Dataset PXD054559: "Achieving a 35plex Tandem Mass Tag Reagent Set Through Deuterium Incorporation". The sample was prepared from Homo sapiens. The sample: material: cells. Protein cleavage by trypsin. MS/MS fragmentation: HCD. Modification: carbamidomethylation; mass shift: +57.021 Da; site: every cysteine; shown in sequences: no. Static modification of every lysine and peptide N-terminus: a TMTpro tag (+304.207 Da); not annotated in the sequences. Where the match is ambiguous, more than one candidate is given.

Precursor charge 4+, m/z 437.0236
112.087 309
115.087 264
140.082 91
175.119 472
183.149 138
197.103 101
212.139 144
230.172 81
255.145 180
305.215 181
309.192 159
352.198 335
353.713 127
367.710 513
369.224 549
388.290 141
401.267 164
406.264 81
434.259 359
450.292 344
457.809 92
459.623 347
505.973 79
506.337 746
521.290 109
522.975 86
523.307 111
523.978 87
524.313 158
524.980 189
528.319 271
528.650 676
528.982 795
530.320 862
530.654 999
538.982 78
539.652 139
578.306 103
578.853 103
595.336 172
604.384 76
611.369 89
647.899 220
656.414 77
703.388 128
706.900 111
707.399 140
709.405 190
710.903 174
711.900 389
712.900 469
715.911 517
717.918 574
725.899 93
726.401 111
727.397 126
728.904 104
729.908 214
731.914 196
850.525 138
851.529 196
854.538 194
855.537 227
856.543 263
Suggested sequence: ESGRPIKPPR 99%
Mods: only the fixed ones; Calculated mass: 1744.0605 Da; Matched intensity: 31%; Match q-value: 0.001; Measured neutral mass: 1744.065 Da
Fragment annotation:
112.087,imm R-NH3
175.119,y1
255.145,y2-NH3
305.215,cleaved tag
352.198,y3-NH3
367.710,b4++
369.224,y3
401.267,y4++
406.264,a1
434.259,b1
457.809,y5++
459.623,b7+++
506.337,y6++
521.290,b2
578.306,b3
604.384,y8-NH3++
647.899,y9-NH3++
656.414,y9++